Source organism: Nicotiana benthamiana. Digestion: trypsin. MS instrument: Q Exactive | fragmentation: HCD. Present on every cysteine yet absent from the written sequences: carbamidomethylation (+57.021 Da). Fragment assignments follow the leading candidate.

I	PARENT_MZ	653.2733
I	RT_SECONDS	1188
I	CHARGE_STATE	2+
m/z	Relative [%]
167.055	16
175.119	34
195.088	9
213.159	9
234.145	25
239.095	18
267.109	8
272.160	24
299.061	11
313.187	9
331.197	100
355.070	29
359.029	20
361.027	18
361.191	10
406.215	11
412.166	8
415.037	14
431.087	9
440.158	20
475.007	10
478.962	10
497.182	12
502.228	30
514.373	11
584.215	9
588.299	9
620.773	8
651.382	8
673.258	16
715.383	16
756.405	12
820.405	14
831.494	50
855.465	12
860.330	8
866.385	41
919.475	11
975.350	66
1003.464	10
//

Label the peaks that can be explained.
| m/z | ion |
|---|---|
| 234.15 | y2 +SK |
| 331.20 | y3 +P |
| 866.39 | y8 |
| 502.23 | y9 2+ +H |
| 440.16 | b3 +[Acetyl]-MEH |
| 497.18 | b4 +G |
| 584.22 | b5 +S |
| 860.33 | b7 +FE |
| 975.35 | b8 +D |
| 313.19 | y3-H2O |
| 412.17 | a3 |
| 195.09 | internal HG |
| 267.11 | internal EH |

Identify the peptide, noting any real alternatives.
[Acetyl]-MEHGSFEDPSK (99%)

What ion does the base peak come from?
Ion y3 is the peak at m/z 331.197: the last 3 residues (PSK), charge 1+.

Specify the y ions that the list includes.
y2, y3, y8 and y9.